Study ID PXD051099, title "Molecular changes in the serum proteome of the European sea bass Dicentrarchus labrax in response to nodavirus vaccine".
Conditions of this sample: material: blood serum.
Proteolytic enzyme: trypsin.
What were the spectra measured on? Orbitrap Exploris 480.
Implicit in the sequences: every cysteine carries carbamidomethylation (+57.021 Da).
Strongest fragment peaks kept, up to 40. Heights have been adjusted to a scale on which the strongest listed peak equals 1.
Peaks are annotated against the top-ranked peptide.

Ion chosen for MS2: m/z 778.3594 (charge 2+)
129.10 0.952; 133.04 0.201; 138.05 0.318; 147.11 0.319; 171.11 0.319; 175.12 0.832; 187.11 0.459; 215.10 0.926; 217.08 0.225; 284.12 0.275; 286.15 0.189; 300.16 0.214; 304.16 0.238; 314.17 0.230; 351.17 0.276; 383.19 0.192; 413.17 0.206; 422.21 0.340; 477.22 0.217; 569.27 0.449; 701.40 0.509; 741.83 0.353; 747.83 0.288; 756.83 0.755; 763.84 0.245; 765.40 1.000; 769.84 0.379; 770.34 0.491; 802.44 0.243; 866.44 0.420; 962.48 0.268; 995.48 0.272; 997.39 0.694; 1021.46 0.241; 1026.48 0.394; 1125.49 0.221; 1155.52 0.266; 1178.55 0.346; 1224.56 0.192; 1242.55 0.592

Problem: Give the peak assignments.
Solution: 147.11: y1, 351.17: y3, 422.21: y4, 569.27: y5, 765.40: y7, 866.44: y8, 1026.48: y9, 1155.52: y10, 1242.55: y11, 215.10: b2, 314.17: b3, 129.10: y1-H2O, 701.40: y7-CH4SO, 962.48: y9-CH4SO, 1178.55: y11-CH4SO, 383.19: b4-H2O, 187.11: a2, 769.84: p-NH3(2+), 217.08: int SE, 133.04: immonium C(cam), 770.34: p-NH3(2+) 13C

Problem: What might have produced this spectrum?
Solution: {"VDVSECTPVFAGM(ox)K": "99%"}

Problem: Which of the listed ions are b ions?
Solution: b2 and b3.

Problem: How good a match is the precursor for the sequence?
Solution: Theoretical m/z 778.3602; mass error -1.0 ppm.

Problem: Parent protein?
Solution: Vitellogenin domain-containing protein (apobb.1, A0A8C4GX89), residues 933 to 946.